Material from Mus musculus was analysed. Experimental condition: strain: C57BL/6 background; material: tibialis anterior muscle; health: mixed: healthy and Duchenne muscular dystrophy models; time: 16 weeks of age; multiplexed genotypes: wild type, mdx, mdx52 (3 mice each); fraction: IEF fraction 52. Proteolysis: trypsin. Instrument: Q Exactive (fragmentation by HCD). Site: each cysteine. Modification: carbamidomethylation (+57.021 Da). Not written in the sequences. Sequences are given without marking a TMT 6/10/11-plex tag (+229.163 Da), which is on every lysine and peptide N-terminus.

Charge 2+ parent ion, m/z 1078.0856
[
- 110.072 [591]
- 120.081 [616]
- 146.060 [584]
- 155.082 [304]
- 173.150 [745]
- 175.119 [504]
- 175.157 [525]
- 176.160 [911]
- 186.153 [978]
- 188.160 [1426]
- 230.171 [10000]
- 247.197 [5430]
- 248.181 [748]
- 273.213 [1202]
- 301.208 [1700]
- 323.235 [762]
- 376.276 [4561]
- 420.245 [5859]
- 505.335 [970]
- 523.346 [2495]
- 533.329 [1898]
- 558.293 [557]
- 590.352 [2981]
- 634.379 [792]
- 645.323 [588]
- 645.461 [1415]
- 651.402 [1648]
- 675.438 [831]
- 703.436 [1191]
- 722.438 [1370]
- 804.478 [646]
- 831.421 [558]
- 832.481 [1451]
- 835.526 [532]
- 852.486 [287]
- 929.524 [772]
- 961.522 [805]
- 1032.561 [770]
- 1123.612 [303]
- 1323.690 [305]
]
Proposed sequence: W(+3.99)LGLEEACQLAQFK - 90%
Modified residues: oxidation to kynurenine on W1; Chemical formula: C92[13C]8H157N21[15N]2O27S; Precursor error: +0.8 ppm; Bond coverage: 12 of 13; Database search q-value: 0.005; From protein: Bis(5'-nucleosyl)-tetraphosphatase [asymmetrical] (Nudt2, P56380); Position in protein: 116-129; Protein's organism: Mus musculus
Interpreted peaks:
* 120.081 = imm(F)
* 230.171 = cleaved tag
* 376.276 = y1
* 420.245 = b1
* 505.335 = a2
* 523.346 = y2
* 533.329 = b2
* 590.352 = b3
* 634.379 = y3-NH3
* 651.402 = y3
* 675.438 = a4
* 703.436 = b4
* 722.438 = y4
* 804.478 = a5
* 832.481 = b5
* 835.526 = y5
* 961.522 = b6
* 1032.561 = b7
* 1123.612 = y7
* 1323.690 = y9